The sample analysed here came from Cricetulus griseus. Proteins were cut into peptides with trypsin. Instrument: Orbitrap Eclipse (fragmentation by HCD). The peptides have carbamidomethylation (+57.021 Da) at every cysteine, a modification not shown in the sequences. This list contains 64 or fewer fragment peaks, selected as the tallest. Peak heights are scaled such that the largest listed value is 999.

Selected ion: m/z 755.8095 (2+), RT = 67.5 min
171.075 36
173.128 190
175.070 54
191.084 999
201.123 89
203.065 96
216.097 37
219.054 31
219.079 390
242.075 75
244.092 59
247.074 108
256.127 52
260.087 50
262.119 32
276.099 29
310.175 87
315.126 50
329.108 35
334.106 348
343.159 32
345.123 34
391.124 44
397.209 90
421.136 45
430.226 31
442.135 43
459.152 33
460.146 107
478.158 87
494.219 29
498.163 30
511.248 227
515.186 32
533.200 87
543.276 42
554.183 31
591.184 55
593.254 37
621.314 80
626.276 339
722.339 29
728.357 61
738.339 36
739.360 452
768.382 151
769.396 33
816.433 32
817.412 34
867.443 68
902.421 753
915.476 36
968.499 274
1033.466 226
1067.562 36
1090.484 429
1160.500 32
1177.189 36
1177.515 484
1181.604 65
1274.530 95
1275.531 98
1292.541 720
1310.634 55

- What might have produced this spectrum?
  SMDSGMYLDNSYK
Match confidence: secure

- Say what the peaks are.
  310.175 -> y2, 397.209 -> y3, 511.248 -> y4, 626.276 -> y5, 739.360 -> y6, 902.421 -> y7, 1033.466 -> y8, 1090.484 -> y9, 1177.515 -> y10, 1292.541 -> y11, 219.079 -> b2, 334.106 -> b3, 421.136 -> b4, 478.158 -> b5, 494.219 -> y4-NH3, 722.339 -> y6-NH3, 1274.530 -> y11-H2O, 460.146 -> b5-H2O, 591.184 -> b6-H2O, 191.084 -> a2, 175.070 -> DS-CO internal, 203.065 -> DS internal, 242.075 -> DSG-H2O internal, 247.074 -> MD internal, 260.087 -> DSG internal, 276.099 -> SGM internal, 343.159 -> LDN internal, 391.124 -> MDSG internal, 1275.531 -> y11-H2O iso1

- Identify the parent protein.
  Caspase-3 (CASP 3, C4PFX6), residues 26 to 38.